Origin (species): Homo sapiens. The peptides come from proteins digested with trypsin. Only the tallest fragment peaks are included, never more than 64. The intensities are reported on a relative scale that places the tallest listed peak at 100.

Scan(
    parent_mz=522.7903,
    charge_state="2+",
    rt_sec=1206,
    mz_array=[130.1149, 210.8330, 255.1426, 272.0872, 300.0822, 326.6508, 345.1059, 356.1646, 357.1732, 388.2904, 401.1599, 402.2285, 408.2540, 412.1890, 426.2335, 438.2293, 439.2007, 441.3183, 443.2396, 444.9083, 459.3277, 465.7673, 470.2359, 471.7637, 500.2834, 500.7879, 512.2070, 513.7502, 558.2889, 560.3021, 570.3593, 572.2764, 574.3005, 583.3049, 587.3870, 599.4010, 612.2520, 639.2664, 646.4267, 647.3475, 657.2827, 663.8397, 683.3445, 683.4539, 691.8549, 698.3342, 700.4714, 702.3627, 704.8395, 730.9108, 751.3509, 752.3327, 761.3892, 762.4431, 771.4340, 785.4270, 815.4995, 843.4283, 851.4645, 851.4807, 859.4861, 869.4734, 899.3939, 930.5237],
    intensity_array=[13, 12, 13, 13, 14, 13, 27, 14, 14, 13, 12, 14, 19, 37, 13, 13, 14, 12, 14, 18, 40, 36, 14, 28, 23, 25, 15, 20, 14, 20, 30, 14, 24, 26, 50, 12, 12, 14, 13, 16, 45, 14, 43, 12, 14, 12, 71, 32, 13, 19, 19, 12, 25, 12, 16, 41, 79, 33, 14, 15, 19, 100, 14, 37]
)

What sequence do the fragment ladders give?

The precursor appears at m/z 522.7903 with charge 2+; its neutral mass is 1043.566 Da.

The y series is read from the C-terminus and starts from water plus a proton (19.018):
y? 388.2904: +369.2726 = a gap that this step does not resolve
y? 459.3277: +71.0373 = A
y? 587.3870: +128.0593 = Q
y? 700.4714: +113.0844 = L/I
y? 815.4995: +115.0281 = D
y? 930.5237: +115.0242 = D
Taking the last y ion from MH+ leaves 114.05 = G with the terminal +57.02

b series read N-terminus first; origin at a proton (1.007):
b? 345.1059: +344.0986 = a gap that this step does not resolve
b? 657.2827: +312.1768 = a gap that this step does not resolve
Remaining mass between the last b ion and MH+ - H2O: 369.28 = a gap that this step does not resolve

Sequence with mass gaps: [+57.0215]-GDDLQA[369.2726 Da]. Read L as L or I.

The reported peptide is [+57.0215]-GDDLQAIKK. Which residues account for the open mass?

369.2726: IKK, 369.274 by calculation
Whole peptide: calculated 1043.561 Da, measured 1043.566.

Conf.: highly likely
Annotated peaks:
388.2904 y3 +IKK
459.3277 y4 +A
587.3870 y5 +Q
700.4714 y6 +L
815.4995 y7 +D
408.2540 y7 2+
930.5237 y8 +D
465.7673 y8 2+
345.1059 b3 +[+57.0215]-GDD
657.2827 b6 +LQA
441.3183 y4-H2O
570.3593 y5-NH3
683.4539 y6-NH3
639.2664 b6-H2O